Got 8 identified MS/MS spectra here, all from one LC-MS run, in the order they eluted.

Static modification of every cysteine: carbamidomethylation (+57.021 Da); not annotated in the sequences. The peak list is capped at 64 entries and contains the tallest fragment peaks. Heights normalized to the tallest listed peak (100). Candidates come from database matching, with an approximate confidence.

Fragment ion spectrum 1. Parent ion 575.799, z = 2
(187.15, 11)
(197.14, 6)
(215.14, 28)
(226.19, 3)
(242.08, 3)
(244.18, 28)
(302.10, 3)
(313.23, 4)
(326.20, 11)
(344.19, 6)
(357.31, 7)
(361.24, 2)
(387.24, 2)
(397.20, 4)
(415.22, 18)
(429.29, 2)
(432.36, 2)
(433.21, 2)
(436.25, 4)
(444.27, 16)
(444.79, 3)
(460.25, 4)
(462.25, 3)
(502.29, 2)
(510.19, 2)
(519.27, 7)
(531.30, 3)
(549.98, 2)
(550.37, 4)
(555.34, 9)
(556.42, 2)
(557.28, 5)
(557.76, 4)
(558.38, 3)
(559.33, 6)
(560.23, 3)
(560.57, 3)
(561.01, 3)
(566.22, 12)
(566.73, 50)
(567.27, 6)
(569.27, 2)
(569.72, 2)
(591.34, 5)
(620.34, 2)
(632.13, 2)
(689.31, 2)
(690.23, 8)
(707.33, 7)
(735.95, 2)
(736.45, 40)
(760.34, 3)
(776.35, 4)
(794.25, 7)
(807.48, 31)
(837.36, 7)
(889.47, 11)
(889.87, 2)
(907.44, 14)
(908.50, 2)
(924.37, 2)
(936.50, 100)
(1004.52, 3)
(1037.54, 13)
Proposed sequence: ITEAYESLPK
Match probability: 99%
Source protein: Uncharacterized protein (AB1Y20_021938, A0AB34JHC7)
Position in protein: 133-142
What each peak is:
(187.15, 11) "a2"
(197.14, 6) "b2-H2O"
(215.14, 28) "b2"
(226.19, 3) "y2-H2O"
(242.08, 3) "?"
(244.18, 28) "y2"
(302.10, 3) "?"
(313.23, 4) "?"
(326.20, 11) "b3-H2O"
(344.19, 6) "b3"
(357.31, 7) "y3"
(361.24, 2) "?"
(387.24, 2) "?"
(397.20, 4) "b4-H2O"
(415.22, 18) "b4"
(429.29, 2) "?"
(432.36, 2) "?"
(433.21, 2) "?"
(436.25, 4) "?"
(444.27, 16) "y4"
(444.79, 3) "?"
(460.25, 4) "?"
(462.25, 3) "?"
(502.29, 2) "?"
(510.19, 2) "?"
(519.27, 7) "y9²⁺"
(531.30, 3) "?"
(549.98, 2) "?"
(550.37, 4) "?"
(555.34, 9) "y5-H2O"
(556.42, 2) "y5-H2O+i"
(557.28, 5) "?"
(557.76, 4) "?"
(558.38, 3) "?"
(559.33, 6) "?"
(560.23, 3) "?"
(560.57, 3) "?"
(561.01, 3) "?"
(566.22, 12) "?"
(566.73, 50) "prec-H2O²⁺"
(567.27, 6) "?"
(569.27, 2) "?"
(569.72, 2) "?"
(591.34, 5) "?"
(620.34, 2) "?"
(632.13, 2) "?"
(689.31, 2) "b6-H2O"
(690.23, 8) "?"
(707.33, 7) "b6"
(735.95, 2) "?"
(736.45, 40) "y6"
(760.34, 3) "?"
(776.35, 4) "b7-H2O"
(794.25, 7) "b7"
(807.48, 31) "y7"
(837.36, 7) "?"
(889.47, 11) "b8-H2O"
(889.87, 2) "?"
(907.44, 14) "b8"
(908.50, 2) "b8+i"
(924.37, 2) "?"
(936.50, 100) "y8"
(1004.52, 3) "b9"
(1037.54, 13) "y9"

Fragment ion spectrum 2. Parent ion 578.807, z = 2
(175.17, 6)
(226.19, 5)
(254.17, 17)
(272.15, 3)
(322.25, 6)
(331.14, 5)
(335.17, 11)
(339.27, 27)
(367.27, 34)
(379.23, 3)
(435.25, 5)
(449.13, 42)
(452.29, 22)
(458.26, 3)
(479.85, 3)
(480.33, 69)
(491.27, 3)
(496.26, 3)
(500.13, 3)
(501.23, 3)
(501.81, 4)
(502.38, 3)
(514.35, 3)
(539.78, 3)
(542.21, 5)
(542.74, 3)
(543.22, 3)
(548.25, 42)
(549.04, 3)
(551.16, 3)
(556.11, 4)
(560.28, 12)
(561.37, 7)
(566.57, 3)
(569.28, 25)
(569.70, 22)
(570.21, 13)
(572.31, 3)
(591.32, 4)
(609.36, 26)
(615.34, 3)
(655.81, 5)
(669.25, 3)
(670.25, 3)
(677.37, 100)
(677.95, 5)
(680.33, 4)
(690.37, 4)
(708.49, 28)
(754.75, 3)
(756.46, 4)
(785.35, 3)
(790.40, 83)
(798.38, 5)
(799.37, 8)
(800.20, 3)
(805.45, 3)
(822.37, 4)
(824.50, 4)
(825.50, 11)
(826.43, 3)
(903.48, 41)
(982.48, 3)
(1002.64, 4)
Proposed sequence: GPVLIEVNCR
Match probability: 99%
Source protein: ATP-grasp domain-containing protein (AB1Y20_018302, A0AB34JRC0)
Position in protein: 449-458
What each peak is:
(175.17, 6) "y1"
(226.19, 5) "a3"
(254.17, 17) "b3"
(272.15, 3) "?"
(322.25, 6) "?"
(331.14, 5) "?"
(335.17, 11) "y2"
(339.27, 27) "a4 or y5²⁺"
(367.27, 34) "b4"
(379.23, 3) "?"
(435.25, 5) "?"
(449.13, 42) "y3"
(452.29, 22) "y7²⁺"
(458.26, 3) "?"
(479.85, 3) "?"
(480.33, 69) "b5"
(491.27, 3) "?"
(496.26, 3) "?"
(500.13, 3) "?"
(501.23, 3) "?"
(501.81, 4) "y8²⁺"
(502.38, 3) "?"
(514.35, 3) "?"
(539.78, 3) "?"
(542.21, 5) "?"
(542.74, 3) "?"
(543.22, 3) "?"
(548.25, 42) "y4"
(549.04, 3) "?"
(551.16, 3) "?"
(556.11, 4) "?"
(560.28, 12) "?"
(561.37, 7) "?"
(566.57, 3) "?"
(569.28, 25) "?"
(569.70, 22) "prec-H2O²⁺"
(570.21, 13) "?"
(572.31, 3) "?"
(591.32, 4) "b6-H2O"
(609.36, 26) "b6"
(615.34, 3) "?"
(655.81, 5) "?"
(669.25, 3) "?"
(670.25, 3) "?"
(677.37, 100) "y5"
(677.95, 5) "?"
(680.33, 4) "?"
(690.37, 4) "b7-H2O"
(708.49, 28) "b7"
(754.75, 3) "?"
(756.46, 4) "?"
(785.35, 3) "?"
(790.40, 83) "y6"
(798.38, 5) "?"
(799.37, 8) "?"
(800.20, 3) "?"
(805.45, 3) "b8-NH3"
(822.37, 4) "?"
(824.50, 4) "?"
(825.50, 11) "?"
(826.43, 3) "?"
(903.48, 41) "y7"
(982.48, 3) "b9"
(1002.64, 4) "y8"

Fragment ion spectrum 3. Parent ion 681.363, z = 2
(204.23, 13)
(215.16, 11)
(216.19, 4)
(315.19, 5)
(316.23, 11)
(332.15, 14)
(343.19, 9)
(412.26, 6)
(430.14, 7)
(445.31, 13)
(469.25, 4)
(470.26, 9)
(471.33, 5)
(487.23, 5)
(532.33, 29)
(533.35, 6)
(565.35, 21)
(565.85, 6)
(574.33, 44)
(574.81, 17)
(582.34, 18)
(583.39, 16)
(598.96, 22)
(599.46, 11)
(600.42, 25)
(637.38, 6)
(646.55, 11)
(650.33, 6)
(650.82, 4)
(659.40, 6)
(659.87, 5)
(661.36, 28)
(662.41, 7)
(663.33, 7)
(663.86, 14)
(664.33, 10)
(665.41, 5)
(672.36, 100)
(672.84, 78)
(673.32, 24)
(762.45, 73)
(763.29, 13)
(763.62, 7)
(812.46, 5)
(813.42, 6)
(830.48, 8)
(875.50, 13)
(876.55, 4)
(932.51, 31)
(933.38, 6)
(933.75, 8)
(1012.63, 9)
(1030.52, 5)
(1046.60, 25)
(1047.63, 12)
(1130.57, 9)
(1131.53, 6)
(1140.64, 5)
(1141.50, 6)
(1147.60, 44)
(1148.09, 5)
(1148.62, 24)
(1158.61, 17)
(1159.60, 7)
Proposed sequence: TLTNGLTESLQGK
Match probability: 99%
Source protein: EF-hand domain-containing protein (AB1Y20_017404, A0AB34JP99)
Position in protein: 116-128
What each peak is:
(204.23, 13) "y2"
(215.16, 11) "b2"
(216.19, 4) "?"
(315.19, 5) "y3-NH3"
(316.23, 11) "b3"
(332.15, 14) "y3"
(343.19, 9) "?"
(412.26, 6) "b4-H2O"
(430.14, 7) "b4"
(445.31, 13) "y4"
(469.25, 4) "b5-H2O"
(470.26, 9) "b5-NH3"
(471.33, 5) "?"
(487.23, 5) "b5"
(532.33, 29) "y5"
(533.35, 6) "y5+i"
(565.35, 21) "y11-H2O²⁺"
(565.85, 6) "?"
(574.33, 44) "y11²⁺"
(574.81, 17) "?"
(582.34, 18) "b6-H2O"
(583.39, 16) "?"
(598.96, 22) "?"
(599.46, 11) "?"
(600.42, 25) "b6"
(637.38, 6) "?"
(646.55, 11) "?"
(650.33, 6) "?"
(650.82, 4) "?"
(659.40, 6) "?"
(659.87, 5) "?"
(661.36, 28) "y6"
(662.41, 7) "y6+i"
(663.33, 7) "?"
(663.86, 14) "?"
(664.33, 10) "?"
(665.41, 5) "?"
(672.36, 100) "prec-H2O²⁺"
(672.84, 78) "?"
(673.32, 24) "?"
(762.45, 73) "y7"
(763.29, 13) "y7+i"
(763.62, 7) "?"
(812.46, 5) "b8-H2O"
(813.42, 6) "b8-NH3"
(830.48, 8) "b8"
(875.50, 13) "y8"
(876.55, 4) "y8+i"
(932.51, 31) "y9"
(933.38, 6) "y9+i"
(933.75, 8) "?"
(1012.63, 9) "b10-H2O"
(1030.52, 5) "b10"
(1046.60, 25) "y10"
(1047.63, 12) "y10+i"
(1130.57, 9) "y11-NH3"
(1131.53, 6) "y11-NH3+i"
(1140.64, 5) "b11-H2O"
(1141.50, 6) "b11-NH3"
(1147.60, 44) "y11"
(1148.09, 5) "?"
(1148.62, 24) "?"
(1158.61, 17) "b11"
(1159.60, 7) "b11+i"

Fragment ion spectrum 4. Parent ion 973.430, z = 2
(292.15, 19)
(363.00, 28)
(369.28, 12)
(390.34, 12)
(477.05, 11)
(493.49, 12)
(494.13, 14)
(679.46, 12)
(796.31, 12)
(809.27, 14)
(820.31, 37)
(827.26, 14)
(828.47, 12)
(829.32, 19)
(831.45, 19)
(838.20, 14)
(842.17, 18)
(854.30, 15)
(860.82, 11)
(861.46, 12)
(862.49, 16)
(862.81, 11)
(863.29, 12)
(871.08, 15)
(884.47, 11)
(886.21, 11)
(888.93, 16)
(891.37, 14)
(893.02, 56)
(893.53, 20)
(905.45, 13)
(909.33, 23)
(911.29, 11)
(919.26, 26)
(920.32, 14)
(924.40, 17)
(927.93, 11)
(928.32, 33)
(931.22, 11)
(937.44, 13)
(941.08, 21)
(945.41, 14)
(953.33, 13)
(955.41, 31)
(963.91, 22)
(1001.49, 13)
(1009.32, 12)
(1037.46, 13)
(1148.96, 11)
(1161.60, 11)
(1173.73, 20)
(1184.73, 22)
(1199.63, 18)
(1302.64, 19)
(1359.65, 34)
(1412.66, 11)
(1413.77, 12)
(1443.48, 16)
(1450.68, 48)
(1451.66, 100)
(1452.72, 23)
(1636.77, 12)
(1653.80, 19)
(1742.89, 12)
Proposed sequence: DGGEEVGEDLGGGGDVIGEGK
Match probability: 90%
Source protein: K Homology domain-containing protein (AB1Y20_023539, A0AB34JE13)
Position in protein: 443-463
What each peak is:
(292.15, 19) "?"
(363.00, 28) "?"
(369.28, 12) "?"
(390.34, 12) "y4"
(477.05, 11) "?"
(493.49, 12) "?"
(494.13, 14) "?"
(679.46, 12) "?"
(796.31, 12) "?"
(809.27, 14) "?"
(820.31, 37) "?"
(827.26, 14) "?"
(828.47, 12) "?"
(829.32, 19) "?"
(831.45, 19) "y9"
(838.20, 14) "?"
(842.17, 18) "?"
(854.30, 15) "?"
(860.82, 11) "?"
(861.46, 12) "?"
(862.49, 16) "?"
(862.81, 11) "?"
(863.29, 12) "?"
(871.08, 15) "?"
(884.47, 11) "?"
(886.21, 11) "?"
(888.93, 16) "?"
(891.37, 14) "?"
(893.02, 56) "?"
(893.53, 20) "?"
(905.45, 13) "?"
(909.33, 23) "?"
(911.29, 11) "?"
(919.26, 26) "?"
(920.32, 14) "?"
(924.40, 17) "?"
(927.93, 11) "?"
(928.32, 33) "?"
(931.22, 11) "?"
(937.44, 13) "?"
(941.08, 21) "?"
(945.41, 14) "y11"
(953.33, 13) "?"
(955.41, 31) "?"
(963.91, 22) "?"
(1001.49, 13) "b10"
(1009.32, 12) "?"
(1037.46, 13) "?"
(1148.96, 11) "?"
(1161.60, 11) "?"
(1173.73, 20) "y13"
(1184.73, 22) "?"
(1199.63, 18) "?"
(1302.64, 19) "y14"
(1359.65, 34) "y15"
(1412.66, 11) "?"
(1413.77, 12) "?"
(1443.48, 16) "b16"
(1450.68, 48) "?"
(1451.66, 100) "?"
(1452.72, 23) "?"
(1636.77, 12) "?"
(1653.80, 19) "?"
(1742.89, 12) "b19"

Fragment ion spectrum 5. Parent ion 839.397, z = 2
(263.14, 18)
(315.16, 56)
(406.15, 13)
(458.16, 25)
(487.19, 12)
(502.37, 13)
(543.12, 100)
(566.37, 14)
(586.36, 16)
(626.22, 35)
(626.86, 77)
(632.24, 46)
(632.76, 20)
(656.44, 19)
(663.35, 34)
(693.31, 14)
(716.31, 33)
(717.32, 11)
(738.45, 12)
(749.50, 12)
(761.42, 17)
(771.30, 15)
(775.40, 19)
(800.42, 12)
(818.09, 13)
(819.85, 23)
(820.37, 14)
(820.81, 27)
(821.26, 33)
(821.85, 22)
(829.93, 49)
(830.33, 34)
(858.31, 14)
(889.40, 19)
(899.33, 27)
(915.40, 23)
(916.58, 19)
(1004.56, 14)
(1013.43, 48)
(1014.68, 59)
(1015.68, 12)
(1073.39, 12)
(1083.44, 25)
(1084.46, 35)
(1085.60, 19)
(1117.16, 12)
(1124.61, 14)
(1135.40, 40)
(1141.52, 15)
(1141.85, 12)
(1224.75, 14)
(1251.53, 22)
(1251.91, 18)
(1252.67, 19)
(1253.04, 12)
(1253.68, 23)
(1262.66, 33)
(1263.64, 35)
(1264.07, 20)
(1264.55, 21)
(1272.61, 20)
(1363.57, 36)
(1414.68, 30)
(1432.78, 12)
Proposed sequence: EYLMQNGADLPMPAK
Match probability: 99%
Source protein: Inosine triphosphate pyrophosphatase (AB1Y20_000630, A0AB34K9L4)
Position in protein: 220-234
What each peak is:
(263.14, 18) "?"
(315.16, 56) "y3"
(406.15, 13) "b3"
(458.16, 25) "?"
(487.19, 12) "?"
(502.37, 13) "?"
(543.12, 100) "y5"
(566.37, 14) "?"
(586.36, 16) "?"
(626.22, 35) "?"
(626.86, 77) "?"
(632.24, 46) "?"
(632.76, 20) "?"
(656.44, 19) "y6"
(663.35, 34) "?"
(693.31, 14) "y13²⁺"
(716.31, 33) "?"
(717.32, 11) "?"
(738.45, 12) "?"
(749.50, 12) "?"
(761.42, 17) "?"
(771.30, 15) "y7"
(775.40, 19) "?"
(800.42, 12) "?"
(818.09, 13) "?"
(819.85, 23) "?"
(820.37, 14) "?"
(820.81, 27) "?"
(821.26, 33) "?"
(821.85, 22) "?"
(829.93, 49) "prec-H2O²⁺"
(830.33, 34) "?"
(858.31, 14) "?"
(889.40, 19) "b8-H2O"
(899.33, 27) "y9"
(915.40, 23) "?"
(916.58, 19) "?"
(1004.56, 14) "?"
(1013.43, 48) "y10"
(1014.68, 59) "?"
(1015.68, 12) "?"
(1073.39, 12) "?"
(1083.44, 25) "?"
(1084.46, 35) "?"
(1085.60, 19) "?"
(1117.16, 12) "?"
(1124.61, 14) "?"
(1135.40, 40) "b10"
(1141.52, 15) "y11"
(1141.85, 12) "?"
(1224.75, 14) "?"
(1251.53, 22) "?"
(1251.91, 18) "?"
(1252.67, 19) "?"
(1253.04, 12) "?"
(1253.68, 23) "?"
(1262.66, 33) "?"
(1263.64, 35) "?"
(1264.07, 20) "?"
(1264.55, 21) "?"
(1272.61, 20) "y12"
(1363.57, 36) "b12"
(1414.68, 30) "?"
(1432.78, 12) "?"

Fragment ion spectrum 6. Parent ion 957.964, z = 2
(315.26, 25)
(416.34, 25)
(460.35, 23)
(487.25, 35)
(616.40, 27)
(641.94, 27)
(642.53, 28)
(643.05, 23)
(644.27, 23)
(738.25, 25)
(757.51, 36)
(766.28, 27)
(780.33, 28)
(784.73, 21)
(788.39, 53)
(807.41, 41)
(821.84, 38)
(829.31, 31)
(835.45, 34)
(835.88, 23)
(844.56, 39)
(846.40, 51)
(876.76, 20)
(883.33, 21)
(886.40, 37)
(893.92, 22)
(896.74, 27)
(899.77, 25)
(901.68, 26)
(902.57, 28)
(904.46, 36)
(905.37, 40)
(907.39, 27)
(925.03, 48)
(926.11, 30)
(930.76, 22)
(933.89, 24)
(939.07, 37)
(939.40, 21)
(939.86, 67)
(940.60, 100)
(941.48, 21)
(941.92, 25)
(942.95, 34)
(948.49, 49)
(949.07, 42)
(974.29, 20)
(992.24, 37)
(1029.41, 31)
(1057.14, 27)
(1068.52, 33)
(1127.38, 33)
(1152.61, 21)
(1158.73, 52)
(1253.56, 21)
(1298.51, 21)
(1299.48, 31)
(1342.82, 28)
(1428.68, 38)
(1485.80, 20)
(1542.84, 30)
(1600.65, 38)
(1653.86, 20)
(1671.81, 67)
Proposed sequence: TAEAEAALEQLEQTDAPK
Match probability: 99%
Source protein: PH domain-containing protein (AB1Y20_022152, A0AB34JIN8)
Position in protein: 365-382
What each peak is:
(315.26, 25) "y3"
(416.34, 25) "?"
(460.35, 23) "?"
(487.25, 35) "?"
(616.40, 27) "a7"
(641.94, 27) "?"
(642.53, 28) "?"
(643.05, 23) "?"
(644.27, 23) "?"
(738.25, 25) "?"
(757.51, 36) "b8"
(766.28, 27) "?"
(780.33, 28) "?"
(784.73, 21) "?"
(788.39, 53) "y7"
(807.41, 41) "y15²⁺"
(821.84, 38) "?"
(829.31, 31) "?"
(835.45, 34) "?"
(835.88, 23) "?"
(844.56, 39) "?"
(846.40, 51) "?"
(876.76, 20) "?"
(883.33, 21) "y8-H2O"
(886.40, 37) "b9"
(893.92, 22) "?"
(896.74, 27) "?"
(899.77, 25) "?"
(901.68, 26) "y8"
(902.57, 28) "?"
(904.46, 36) "?"
(905.37, 40) "?"
(907.39, 27) "y17²⁺"
(925.03, 48) "?"
(926.11, 30) "?"
(930.76, 22) "?"
(933.89, 24) "?"
(939.07, 37) "?"
(939.40, 21) "?"
(939.86, 67) "?"
(940.60, 100) "?"
(941.48, 21) "?"
(941.92, 25) "?"
(942.95, 34) "?"
(948.49, 49) "?"
(949.07, 42) "prec-H2O²⁺"
(974.29, 20) "?"
(992.24, 37) "?"
(1029.41, 31) "y9"
(1057.14, 27) "?"
(1068.52, 33) "?"
(1127.38, 33) "b11"
(1152.61, 21) "?"
(1158.73, 52) "y10"
(1253.56, 21) "y11-H2O"
(1298.51, 21) "?"
(1299.48, 31) "?"
(1342.82, 28) "y12"
(1428.68, 38) "?"
(1485.80, 20) "b14"
(1542.84, 30) "y14"
(1600.65, 38) "b15"
(1653.86, 20) "b16-H2O"
(1671.81, 67) "b16"

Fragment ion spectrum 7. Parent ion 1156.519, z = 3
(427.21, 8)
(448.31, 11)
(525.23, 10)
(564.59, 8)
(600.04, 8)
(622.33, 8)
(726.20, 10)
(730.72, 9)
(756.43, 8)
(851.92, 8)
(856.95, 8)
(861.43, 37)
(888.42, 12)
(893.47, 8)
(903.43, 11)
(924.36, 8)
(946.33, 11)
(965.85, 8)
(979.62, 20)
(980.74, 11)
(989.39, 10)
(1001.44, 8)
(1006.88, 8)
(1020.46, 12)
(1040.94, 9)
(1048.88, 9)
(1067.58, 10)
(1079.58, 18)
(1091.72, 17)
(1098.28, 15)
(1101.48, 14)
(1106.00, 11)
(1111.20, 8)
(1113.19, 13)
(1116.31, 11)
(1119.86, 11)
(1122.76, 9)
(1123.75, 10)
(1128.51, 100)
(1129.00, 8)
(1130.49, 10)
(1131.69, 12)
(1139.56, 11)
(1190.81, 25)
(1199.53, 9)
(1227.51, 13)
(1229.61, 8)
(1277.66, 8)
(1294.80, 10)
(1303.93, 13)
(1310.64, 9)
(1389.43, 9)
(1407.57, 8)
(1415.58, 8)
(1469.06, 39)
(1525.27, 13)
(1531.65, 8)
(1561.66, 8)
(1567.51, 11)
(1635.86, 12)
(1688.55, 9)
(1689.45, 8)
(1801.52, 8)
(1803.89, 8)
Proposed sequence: MGMDLLREEDAQQFDGESDATPAVSKDPVSASA
Match probability: 90%
What each peak is:
(427.21, 8) "?"
(448.31, 11) "?"
(525.23, 10) "?"
(564.59, 8) "?"
(600.04, 8) "?"
(622.33, 8) "?"
(726.20, 10) "?"
(730.72, 9) "?"
(756.43, 8) "y8-H2O"
(851.92, 8) "?"
(856.95, 8) "?"
(861.43, 37) "y9"
(888.42, 12) "?"
(893.47, 8) "y19-H2O²⁺"
(903.43, 11) "?"
(924.36, 8) "?"
(946.33, 11) "b8"
(965.85, 8) "?"
(979.62, 20) "?"
(980.74, 11) "?"
(989.39, 10) "?"
(1001.44, 8) "?"
(1006.88, 8) "?"
(1020.46, 12) "?"
(1040.94, 9) "?"
(1048.88, 9) "?"
(1067.58, 10) "?"
(1079.58, 18) "?"
(1091.72, 17) "?"
(1098.28, 15) "?"
(1101.48, 14) "?"
(1106.00, 11) "?"
(1111.20, 8) "?"
(1113.19, 13) "y32³⁺"
(1116.31, 11) "?"
(1119.86, 11) "b20²⁺"
(1122.76, 9) "?"
(1123.75, 10) "?"
(1128.51, 100) "y12"
(1129.00, 8) "?"
(1130.49, 10) "?"
(1131.69, 12) "?"
(1139.56, 11) "y23²⁺"
(1190.81, 25) "?"
(1199.53, 9) "?"
(1227.51, 13) "?"
(1229.61, 8) "y13"
(1277.66, 8) "?"
(1294.80, 10) "?"
(1303.93, 13) "b24²⁺"
(1310.64, 9) "?"
(1389.43, 9) "b12"
(1407.57, 8) "?"
(1415.58, 8) "y15"
(1469.06, 39) "b27²⁺"
(1525.27, 13) "?"
(1531.65, 8) "?"
(1561.66, 8) "?"
(1567.51, 11) "b29²⁺"
(1635.86, 12) "?"
(1688.55, 9) "?"
(1689.45, 8) "?"
(1801.52, 8) "?"
(1803.89, 8) "y19"

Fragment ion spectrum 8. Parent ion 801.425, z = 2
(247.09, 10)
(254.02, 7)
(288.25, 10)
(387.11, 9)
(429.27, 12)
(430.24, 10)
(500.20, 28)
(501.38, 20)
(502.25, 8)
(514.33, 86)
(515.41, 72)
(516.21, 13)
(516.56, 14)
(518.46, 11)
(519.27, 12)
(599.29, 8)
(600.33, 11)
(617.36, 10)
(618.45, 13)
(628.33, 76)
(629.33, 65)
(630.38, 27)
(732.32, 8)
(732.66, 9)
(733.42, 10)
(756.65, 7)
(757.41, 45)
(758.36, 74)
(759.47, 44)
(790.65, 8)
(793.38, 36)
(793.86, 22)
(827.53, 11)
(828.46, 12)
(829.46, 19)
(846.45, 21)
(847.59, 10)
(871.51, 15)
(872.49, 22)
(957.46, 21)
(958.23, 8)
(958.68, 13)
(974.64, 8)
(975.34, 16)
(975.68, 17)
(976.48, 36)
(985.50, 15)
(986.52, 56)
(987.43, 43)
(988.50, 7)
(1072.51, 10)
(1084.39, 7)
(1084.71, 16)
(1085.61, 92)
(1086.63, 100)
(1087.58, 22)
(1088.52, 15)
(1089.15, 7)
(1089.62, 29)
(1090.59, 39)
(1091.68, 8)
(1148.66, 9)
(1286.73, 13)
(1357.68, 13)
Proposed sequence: FVASIVDLENPELR
Match probability: 99%
Source protein: DNA/RNA-binding protein Alba-like domain-containing protein (AB1Y20_000557, A0AB34KAF1)
Position in protein: 235-248
What each peak is:
(247.09, 10) "b2"
(254.02, 7) "?"
(288.25, 10) "y2"
(387.11, 9) "b4-H2O"
(429.27, 12) "?"
(430.24, 10) "?"
(500.20, 28) "b5-H2O"
(501.38, 20) "?"
(502.25, 8) "?"
(514.33, 86) "y4"
(515.41, 72) "?"
(516.21, 13) "?"
(516.56, 14) "?"
(518.46, 11) "b5"
(519.27, 12) "?"
(599.29, 8) "?"
(600.33, 11) "?"
(617.36, 10) "b6"
(618.45, 13) "?"
(628.33, 76) "y5"
(629.33, 65) "?"
(630.38, 27) "?"
(732.32, 8) "?"
(732.66, 9) "b7"
(733.42, 10) "?"
(756.65, 7) "?"
(757.41, 45) "y6"
(758.36, 74) "?"
(759.47, 44) "?"
(790.65, 8) "?"
(793.38, 36) "prec-NH3²⁺"
(793.86, 22) "?"
(827.53, 11) "b8-H2O"
(828.46, 12) "?"
(829.46, 19) "?"
(846.45, 21) "?"
(847.59, 10) "?"
(871.51, 15) "?"
(872.49, 22) "?"
(957.46, 21) "?"
(958.23, 8) "?"
(958.68, 13) "?"
(974.64, 8) "b9"
(975.34, 16) "?"
(975.68, 17) "?"
(976.48, 36) "?"
(985.50, 15) "y8"
(986.52, 56) "?"
(987.43, 43) "?"
(988.50, 7) "?"
(1072.51, 10) "?"
(1084.39, 7) "?"
(1084.71, 16) "y9"
(1085.61, 92) "?"
(1086.63, 100) "?"
(1087.58, 22) "?"
(1088.52, 15) "?"
(1089.15, 7) "?"
(1089.62, 29) "?"
(1090.59, 39) "?"
(1091.68, 8) "?"
(1148.66, 9) "?"
(1286.73, 13) "a12"
(1357.68, 13) "?"

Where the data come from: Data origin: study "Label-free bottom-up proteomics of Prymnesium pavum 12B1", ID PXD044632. This sample is of Prymnesium parvum origin. The sample: strain: 12B1; material: lyophilized cell pellet; extract: tryptic peptides (urea/SDS lysate). Peptides were generated by digestion with trypsin. Setup: Orbitrap Fusion, CID. Low-resolution MS/MS; allow 0.5 m/z on fragment masses.